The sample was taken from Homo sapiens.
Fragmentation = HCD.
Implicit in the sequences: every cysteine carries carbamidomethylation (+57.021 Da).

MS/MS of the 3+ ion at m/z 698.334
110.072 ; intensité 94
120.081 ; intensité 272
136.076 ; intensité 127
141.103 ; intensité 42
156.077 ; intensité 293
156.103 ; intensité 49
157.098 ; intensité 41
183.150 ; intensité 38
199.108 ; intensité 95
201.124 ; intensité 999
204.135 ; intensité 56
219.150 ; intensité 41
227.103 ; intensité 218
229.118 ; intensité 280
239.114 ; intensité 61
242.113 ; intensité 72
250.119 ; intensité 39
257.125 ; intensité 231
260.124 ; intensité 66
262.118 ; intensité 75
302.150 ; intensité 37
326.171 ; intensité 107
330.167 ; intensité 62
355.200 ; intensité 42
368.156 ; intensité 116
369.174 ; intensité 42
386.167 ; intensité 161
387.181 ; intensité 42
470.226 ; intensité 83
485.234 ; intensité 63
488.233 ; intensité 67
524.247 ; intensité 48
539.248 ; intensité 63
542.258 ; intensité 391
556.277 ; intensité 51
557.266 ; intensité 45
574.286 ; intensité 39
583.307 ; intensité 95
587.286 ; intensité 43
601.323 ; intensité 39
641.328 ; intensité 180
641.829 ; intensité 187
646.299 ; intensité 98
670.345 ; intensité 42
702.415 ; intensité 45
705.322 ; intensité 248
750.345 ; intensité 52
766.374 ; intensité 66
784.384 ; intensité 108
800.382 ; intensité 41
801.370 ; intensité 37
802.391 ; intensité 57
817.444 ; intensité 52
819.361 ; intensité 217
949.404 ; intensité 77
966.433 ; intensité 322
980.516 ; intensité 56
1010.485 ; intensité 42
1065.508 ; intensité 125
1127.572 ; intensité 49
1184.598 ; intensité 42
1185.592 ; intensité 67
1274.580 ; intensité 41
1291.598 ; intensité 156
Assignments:
156.077	y1 +H
257.125	y2 +T
386.167	y3 +E
485.234	y4 +V
542.258	y5 +G
705.322	y6 +Y
819.361	y7 +N
966.433	y8 +F
1065.508	y9 +V
1291.598	y11 +PE
646.299	y11²⁺
229.118	b2 +DI
330.167	b3 +T
387.181	b4 +G
488.233	b5 +T
601.323	b6 +L
802.391	b8 +SN
1127.572	b11 +PEV
239.114	y2-H2O
368.156	y3-H2O
524.247	y5-H2O
949.404	y8-NH3
1274.580	y11-NH3
369.174	b4-H2O
470.226	b5-H2O
583.307	b6-H2O
670.345	b7-H2O
784.384	b8-H2O
1010.485	b10-H2O
201.124	a2
157.098	internal GV
199.108	internal PE-CO
227.103	internal PE
242.113	internal TGT-H2O
260.124	internal TGT
262.118	internal FN
326.171	internal PEV
587.286	internal PEVFN
750.345	internal PEVFNY
110.072	imm. H
120.081	imm. F
136.076	imm. Y
Candidates:
  DITGTLSNPEVFNYGVETH [99%]
Mods: none; Calculated monoisotopic mass: 2091.9749 Da; Backbone bonds with an ion: 15 of 18; Source protein: Ribosyldihydronicotinamide dehydrogenase [quinone] (NQO2, P16083); Position in protein: 55-73; Protein's organism: Homo sapiens